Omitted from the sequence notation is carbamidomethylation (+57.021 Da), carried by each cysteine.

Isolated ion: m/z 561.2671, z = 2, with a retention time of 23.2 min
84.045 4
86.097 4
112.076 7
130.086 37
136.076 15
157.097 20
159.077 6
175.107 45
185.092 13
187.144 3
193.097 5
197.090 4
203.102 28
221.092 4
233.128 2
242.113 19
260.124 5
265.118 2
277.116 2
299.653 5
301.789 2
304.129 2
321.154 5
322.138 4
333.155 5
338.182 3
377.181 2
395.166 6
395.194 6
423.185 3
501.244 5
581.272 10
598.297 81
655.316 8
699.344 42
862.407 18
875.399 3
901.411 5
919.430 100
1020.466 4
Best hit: TTGYTPYYR
P(correct): 99%
Modifications: none
Formula: C52H72N12O16
Monoisotopic mass: 1120.5189 Da
Error: +0.6 ppm
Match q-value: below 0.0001
Protein: Serine peptidase (SMACR_09286, A0A8S8ZHI9)
Residues: 294-302
Measured neutral mass: 1120.520 Da
Residues the ladder does not order: Y8-R9
Fragment matches: imm Y 136.076; int(TG) 159.077; a2 175.107; b2-18 185.092; int(GY-28) 193.097; b2 203.102; int(GY) 221.092; b3-18 242.113; b3 260.124; int(YT) 265.118; y4^2 299.653; int(TGY-18) 304.129; y2-17 321.154; int(TGY) 322.138; y2 338.182; a4 395.194; b4 423.185; y3 501.244; y4-17 581.272; y4 598.297; y5 699.344; y6 862.407; y7-18 901.411; y7 919.430; y8 1020.466

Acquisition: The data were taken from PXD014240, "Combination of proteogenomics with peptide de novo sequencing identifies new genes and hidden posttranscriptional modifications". The biological source of the sample is Sordaria macrospora. The sample: strain: R19027 (wild type); genotype: wild type; genome: PRJNA391581; material: mycelium; time: 7 days; medium: BMM liquid medium; method: trypsin digestion, pH 8. For digestion, trypsin was used.